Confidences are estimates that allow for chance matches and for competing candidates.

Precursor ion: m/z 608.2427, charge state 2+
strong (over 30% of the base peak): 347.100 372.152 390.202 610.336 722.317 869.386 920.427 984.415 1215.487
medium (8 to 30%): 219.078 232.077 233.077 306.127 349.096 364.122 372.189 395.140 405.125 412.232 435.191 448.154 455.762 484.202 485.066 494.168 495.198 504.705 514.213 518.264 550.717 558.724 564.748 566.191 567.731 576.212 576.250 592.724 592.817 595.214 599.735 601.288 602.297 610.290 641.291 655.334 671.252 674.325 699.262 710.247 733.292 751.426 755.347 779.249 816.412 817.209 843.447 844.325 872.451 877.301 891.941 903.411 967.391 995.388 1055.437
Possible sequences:
* C(+57.02)ADFGM(+15.99)QDQK, probability 99%
Calculated mass: 1214.4696 Da; Mass error: +1.0 ppm; Intensity explained: 50%; From protein: Propionyl-CoA carboxylase beta chain (CCNA_02054, A0A0H3CB02); Residues: 59-68; Species: Caulobacter vibrioides; Neutral mass: 1214.471 Da; Residues the ladder does not order: G5-M6, D8-K10
Fragment annotation: 232.077 (b2); 347.100 (b3); 372.152 (QDQ internal); 372.189 (y3-H2O); 390.202 (y3); 435.191 (y7++); 448.154 (GM(+15.99)QD internal); 484.202 (y8-NH3++); 494.168 (b4); 518.264 (y4); 599.735 (p-NH3++); 722.317 (y6); 869.386 (y7); 967.391 (y8-NH3); 984.415 (y8); 1055.437 (y9); 1215.487 (p)

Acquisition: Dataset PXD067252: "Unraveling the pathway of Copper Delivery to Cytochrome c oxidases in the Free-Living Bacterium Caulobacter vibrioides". Species of origin: Caulobacter vibrioides NA1000. Sample details: strain: NA1000; material: whole cells. The digesting enzyme was trypsin. The experiment used timsTOF Pro as its mass spectrometer.